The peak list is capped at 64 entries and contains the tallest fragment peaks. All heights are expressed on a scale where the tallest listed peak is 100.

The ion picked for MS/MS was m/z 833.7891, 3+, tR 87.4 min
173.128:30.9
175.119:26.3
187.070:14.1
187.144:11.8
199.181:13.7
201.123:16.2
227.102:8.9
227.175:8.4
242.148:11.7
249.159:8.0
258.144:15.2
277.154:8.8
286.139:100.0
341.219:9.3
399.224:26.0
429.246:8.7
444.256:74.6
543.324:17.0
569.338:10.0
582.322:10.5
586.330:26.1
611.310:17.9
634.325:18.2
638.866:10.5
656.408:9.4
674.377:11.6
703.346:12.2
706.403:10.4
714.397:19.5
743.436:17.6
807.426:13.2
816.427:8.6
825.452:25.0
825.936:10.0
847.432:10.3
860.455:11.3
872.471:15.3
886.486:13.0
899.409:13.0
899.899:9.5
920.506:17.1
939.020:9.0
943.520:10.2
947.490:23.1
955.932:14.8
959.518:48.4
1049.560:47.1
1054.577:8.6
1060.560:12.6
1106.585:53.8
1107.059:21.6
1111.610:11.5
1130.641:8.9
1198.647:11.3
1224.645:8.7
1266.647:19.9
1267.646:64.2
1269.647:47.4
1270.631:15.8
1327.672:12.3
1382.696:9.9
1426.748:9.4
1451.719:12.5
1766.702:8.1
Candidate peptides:
- LRPEDPVLKDLYLSWGTVLER: 99%
PTMs: none
Monoisotopic mass: 2498.3533 Da
Precursor error: -3.1 ppm
Explained intensity: 20%
Bonds covered: 11 of 20
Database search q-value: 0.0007
Taxon: Homo sapiens
Stretches of unproven order: L1-D5, P6-V7, G16-E20
Marked peaks: {"1106.59": "y19-H2O²⁺", "175.12": "y1", "947.49": "y8", "1107.06": "y19-NH3²⁺", "611.31": "b5", "920.51": "b8", "807.43": "b7", "1060.56": "y9", "1451.72": "y12", "674.38": "y6", "860.46": "y7", "638.87": "b11²⁺", "582.32": "b10²⁺"}
Probably co-isolated: DAVLYFSESLVPTAR, 2+, precursor 834.43. Ions: b2 187.07, b3 286.14, b4 399.22, y4 444.26, y5 543.32, y6 656.41, y7 743.44, y8 872.47

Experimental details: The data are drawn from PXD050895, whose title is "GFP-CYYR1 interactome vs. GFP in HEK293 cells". Source species: Homo sapiens. The sample: strain: HEK293; material: cell lysate; extract: GFP-Trap affinity pull-down. Peptides were generated by digestion with trypsin. MS/MS on Q Exactive HF-X, fragmentation by HCD.